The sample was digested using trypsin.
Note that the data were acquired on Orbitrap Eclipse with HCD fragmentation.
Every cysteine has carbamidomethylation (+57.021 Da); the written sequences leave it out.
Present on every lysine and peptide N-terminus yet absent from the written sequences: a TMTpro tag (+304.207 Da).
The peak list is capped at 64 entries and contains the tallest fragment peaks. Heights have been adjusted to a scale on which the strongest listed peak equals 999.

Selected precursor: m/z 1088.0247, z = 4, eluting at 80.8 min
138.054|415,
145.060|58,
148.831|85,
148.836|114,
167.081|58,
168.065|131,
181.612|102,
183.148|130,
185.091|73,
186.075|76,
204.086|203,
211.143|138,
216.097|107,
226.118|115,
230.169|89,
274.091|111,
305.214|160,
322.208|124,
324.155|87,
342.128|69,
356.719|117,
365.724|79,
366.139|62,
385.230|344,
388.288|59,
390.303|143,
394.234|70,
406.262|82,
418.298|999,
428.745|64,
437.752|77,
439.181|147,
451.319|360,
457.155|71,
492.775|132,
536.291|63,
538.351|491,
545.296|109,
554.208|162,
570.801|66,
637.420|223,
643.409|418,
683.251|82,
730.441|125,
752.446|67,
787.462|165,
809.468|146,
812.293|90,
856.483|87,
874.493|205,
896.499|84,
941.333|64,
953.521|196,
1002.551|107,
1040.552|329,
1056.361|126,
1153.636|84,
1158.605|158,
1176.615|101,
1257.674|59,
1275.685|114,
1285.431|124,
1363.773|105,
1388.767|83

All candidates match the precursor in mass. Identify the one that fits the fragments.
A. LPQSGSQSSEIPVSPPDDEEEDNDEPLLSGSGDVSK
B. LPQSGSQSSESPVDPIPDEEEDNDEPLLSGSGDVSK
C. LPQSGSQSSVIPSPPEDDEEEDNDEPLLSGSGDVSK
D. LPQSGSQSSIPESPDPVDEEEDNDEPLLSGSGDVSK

Option C, LPQSGSQSSVIPSPPEDDEEEDNDEPLLSGSGDVSK.

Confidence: confident
Peak labels:
- internal SG, 145.060
- internal PS-H2O, 167.081
- internal IP-CO, 183.148
- internal PS, 185.091
- internal IP, 211.143
- internal QS, 216.097
- internal PQ, 226.118
- tag ion, 305.214
- internal PPE, 324.155
- internal PED, 342.128
- a1, 390.303
- b1, 418.298
- internal PPED, 439.181
- y1, 451.319
- internal PEDD, 457.155
- y2, 538.351
- internal PPEDD, 554.208
- y3, 637.420
- b3, 643.409
- internal PPEDDE, 683.251
- b4, 730.441
- y4, 752.446
- b5, 787.462
- y5, 809.468
- b6-H2O, 856.483
- b6, 874.493
- y6, 896.499
- y7, 953.521
- b7, 1002.551
- y8, 1040.552
- y9, 1153.636
- b9-H2O, 1158.605
- b9, 1176.615
- b10-H2O, 1257.674
- b10, 1275.685
- y11, 1363.773
- b11, 1388.767